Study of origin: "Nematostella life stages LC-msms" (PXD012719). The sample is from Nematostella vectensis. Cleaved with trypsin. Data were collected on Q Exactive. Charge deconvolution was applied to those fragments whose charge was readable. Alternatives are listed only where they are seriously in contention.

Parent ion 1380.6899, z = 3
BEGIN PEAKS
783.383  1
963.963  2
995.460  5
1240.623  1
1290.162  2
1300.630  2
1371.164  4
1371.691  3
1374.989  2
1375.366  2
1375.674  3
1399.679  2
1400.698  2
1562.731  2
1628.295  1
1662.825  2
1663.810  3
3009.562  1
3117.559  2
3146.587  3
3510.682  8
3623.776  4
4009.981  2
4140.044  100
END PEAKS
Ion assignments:
- 783.38: y6
- 963.96: y16 2+
- 995.46: y8
- 1374.99: precursor-NH3 3+
- 1399.68: y12
- 1562.73: y13
- 1662.83: y28 2+
- 3510.68: y30
- 3623.78: y31
- 4009.98: y35-NH3
- 4140.04: precursor
Possible sequences: {"LQAGFLGEAHELMLESLNLFHQVYGPLHPDIATC(cam)YR": "low, 60%"}
Precursor neutral mass: 4139.048 Da